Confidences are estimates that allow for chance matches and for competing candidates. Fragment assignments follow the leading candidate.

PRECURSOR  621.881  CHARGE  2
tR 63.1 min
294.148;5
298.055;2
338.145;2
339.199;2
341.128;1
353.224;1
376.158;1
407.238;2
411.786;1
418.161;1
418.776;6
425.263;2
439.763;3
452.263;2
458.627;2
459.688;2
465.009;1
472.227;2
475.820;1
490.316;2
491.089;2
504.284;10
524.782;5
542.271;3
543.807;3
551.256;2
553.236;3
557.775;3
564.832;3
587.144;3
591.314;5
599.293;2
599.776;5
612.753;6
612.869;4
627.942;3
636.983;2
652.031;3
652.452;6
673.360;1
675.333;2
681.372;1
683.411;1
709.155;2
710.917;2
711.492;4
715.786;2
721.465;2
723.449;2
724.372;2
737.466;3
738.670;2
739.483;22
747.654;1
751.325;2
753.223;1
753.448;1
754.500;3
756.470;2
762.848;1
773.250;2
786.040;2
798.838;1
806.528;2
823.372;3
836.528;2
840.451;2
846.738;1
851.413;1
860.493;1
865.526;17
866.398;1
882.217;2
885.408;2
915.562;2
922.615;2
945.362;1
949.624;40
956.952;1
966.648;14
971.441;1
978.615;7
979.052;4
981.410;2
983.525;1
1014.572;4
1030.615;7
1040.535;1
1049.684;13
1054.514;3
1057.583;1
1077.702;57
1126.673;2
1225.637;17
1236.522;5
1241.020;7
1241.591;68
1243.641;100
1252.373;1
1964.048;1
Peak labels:
294.148: y(2)
339.199: PLQ internal
407.238: y(3)
418.776: b(8)^2
504.284: y(4)
591.314: y(5)
612.869: prec-H2O^2
652.452: b(6)
711.492: a(7)
721.465: b(7)-H2O
739.483: b(7)
836.528: b(8)
860.493: y(7)
949.624: b(9)
1030.615: y(9)
1049.684: a(10)
1077.702: b(10)
1126.673: y(10)-NH3
Best hit: VIGLRISPLQF
Estimated probability: 0.99
Elemental formula: C59H99N15O14; Calculated monoisotopic mass: 1241.7496 Da; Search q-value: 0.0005; Protein: Coatomer subunit alpha (COPA, P53621); Residues: 1213-1223; Species: Homo sapiens

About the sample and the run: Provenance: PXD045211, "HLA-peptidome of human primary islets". Source organism: Homo sapiens. Conditions of this sample: material: pancreatic islets; clinical group: non-diabetic donor; treatment: none (untreated); extract: HLA class I-bound peptides (W6/32 immunoprecipitation). Sample preparation did not include digestion with a protease. Acquisition was done on timsTOF SCP.